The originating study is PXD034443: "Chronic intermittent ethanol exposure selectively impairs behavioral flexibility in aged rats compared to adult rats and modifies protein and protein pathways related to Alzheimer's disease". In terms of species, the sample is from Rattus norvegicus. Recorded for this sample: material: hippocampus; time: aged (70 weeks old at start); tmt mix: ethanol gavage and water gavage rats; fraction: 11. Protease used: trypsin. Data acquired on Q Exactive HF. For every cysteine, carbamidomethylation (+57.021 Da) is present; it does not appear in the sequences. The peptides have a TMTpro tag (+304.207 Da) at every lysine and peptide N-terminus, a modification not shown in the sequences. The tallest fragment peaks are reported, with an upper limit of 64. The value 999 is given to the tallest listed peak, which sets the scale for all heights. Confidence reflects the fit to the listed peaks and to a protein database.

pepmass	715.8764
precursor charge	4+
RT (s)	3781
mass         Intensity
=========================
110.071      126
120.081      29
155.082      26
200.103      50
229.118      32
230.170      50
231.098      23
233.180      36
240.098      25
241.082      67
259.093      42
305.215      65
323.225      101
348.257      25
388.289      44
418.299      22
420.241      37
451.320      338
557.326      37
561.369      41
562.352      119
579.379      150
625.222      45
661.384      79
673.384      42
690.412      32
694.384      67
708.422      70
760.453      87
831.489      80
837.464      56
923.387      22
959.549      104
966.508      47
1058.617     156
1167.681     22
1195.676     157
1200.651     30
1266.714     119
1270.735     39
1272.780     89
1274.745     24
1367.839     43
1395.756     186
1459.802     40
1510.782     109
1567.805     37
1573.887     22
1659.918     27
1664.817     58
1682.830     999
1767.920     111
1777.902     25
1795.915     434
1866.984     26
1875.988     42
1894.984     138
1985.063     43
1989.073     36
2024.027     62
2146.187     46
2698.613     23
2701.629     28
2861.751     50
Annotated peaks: 451.320 (y1), 579.379 (y2), 708.422 (y3), 837.464 (y4), 966.508 (y5), 420.241 (b1), 661.384 (b4), 760.453 (b5), 831.489 (b6), 959.549 (b7), 1058.617 (b8), 1195.676 (b9), 1266.714 (b10), 1395.756 (b11), 1510.782 (b12), 1567.805 (b13), 1682.830 (b14), 1795.915 (b15), 1894.984 (b16), 2024.027 (b17), 561.369 (y2-H2O), 690.412 (y3-H2O), 1664.817 (b14-H2O), 1777.902 (b15-H2O), 562.352 (a3), 1167.681 (a9), 1767.920 (a15), 1866.984 (a16), 200.103 (int AQ), 229.118 (int DI), 231.098 (int EE-CO), 241.082 (int EE-H2O), 259.093 (int EE), 110.071 (imm H), 305.215 (intact tag)
Proposed sequence: DLGAVAQVHAEN[+0.9840]GDIVEEEQK [firm, 98%]
Chemical formula: C110[13C]14H200N28[15N]4O44
Intensity explained: 79%
Backbone bonds with an ion: 18 of 20
Protein match: Dihydropyrimidinase-related protein 4 (Dpysl4, Q62951)
Protein positions: 182-202
Taxon: Rattus norvegicus
Precursor neutral mass: 2859.476 Da
Order taken from the database: L2-A4